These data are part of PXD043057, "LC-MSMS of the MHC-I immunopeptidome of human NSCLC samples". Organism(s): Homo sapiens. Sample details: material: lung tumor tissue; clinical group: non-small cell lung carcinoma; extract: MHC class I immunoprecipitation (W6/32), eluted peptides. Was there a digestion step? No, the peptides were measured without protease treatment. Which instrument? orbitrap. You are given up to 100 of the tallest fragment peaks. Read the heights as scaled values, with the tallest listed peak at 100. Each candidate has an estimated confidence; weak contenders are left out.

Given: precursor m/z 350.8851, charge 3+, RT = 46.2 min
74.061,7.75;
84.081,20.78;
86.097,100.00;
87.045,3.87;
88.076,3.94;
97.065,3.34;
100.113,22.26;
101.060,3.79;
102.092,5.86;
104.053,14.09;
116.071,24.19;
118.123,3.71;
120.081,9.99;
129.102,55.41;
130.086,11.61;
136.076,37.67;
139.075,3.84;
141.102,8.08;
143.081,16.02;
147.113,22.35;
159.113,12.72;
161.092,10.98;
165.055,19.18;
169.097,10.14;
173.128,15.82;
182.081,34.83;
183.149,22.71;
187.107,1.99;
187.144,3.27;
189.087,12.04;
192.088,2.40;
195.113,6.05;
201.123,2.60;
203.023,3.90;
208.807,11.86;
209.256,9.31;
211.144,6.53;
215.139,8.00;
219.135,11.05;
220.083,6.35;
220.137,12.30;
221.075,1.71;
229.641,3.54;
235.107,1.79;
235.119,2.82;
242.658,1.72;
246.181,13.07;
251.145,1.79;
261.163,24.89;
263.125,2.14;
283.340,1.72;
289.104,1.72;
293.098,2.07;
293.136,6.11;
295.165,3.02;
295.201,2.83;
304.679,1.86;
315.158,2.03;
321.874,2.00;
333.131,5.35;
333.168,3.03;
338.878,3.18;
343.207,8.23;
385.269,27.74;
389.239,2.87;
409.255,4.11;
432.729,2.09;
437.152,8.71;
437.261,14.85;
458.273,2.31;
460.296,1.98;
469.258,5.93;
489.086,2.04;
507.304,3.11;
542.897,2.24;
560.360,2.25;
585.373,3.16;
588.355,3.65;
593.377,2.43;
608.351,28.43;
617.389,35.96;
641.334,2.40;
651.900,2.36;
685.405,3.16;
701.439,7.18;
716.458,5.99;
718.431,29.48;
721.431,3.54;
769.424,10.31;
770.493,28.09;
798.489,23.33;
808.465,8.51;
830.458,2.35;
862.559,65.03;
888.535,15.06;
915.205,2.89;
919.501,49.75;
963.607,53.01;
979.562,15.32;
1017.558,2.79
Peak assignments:
147.113 y1+
74.061 y1++
246.181 y2+
593.377 y5+
862.559 y7+
963.607 y8+
321.874 y8+++
189.087 b2+
458.273 b4+
229.641 b4++
129.102 y1-H2O+
130.086 y1-NH3+
161.092 a2+
84.081 imm(K-NH3)
86.097 imm(L/I)
Sequence: STIRLPHVK
Chance of being right: 0.98
Mods: none | Molecular formula: C47H83N15O12 | Calculated monoisotopic mass: 1049.6346 Da | Share of listed intensity explained: 32% | Backbone bonds with an ion: 5 of 8 | Source protein: Acyl-protein thioesterase 2 (LYPLA2, O95372) | Observed mass: 1049.633 Da | Stretches of unproven order: I3-R4, L5-H7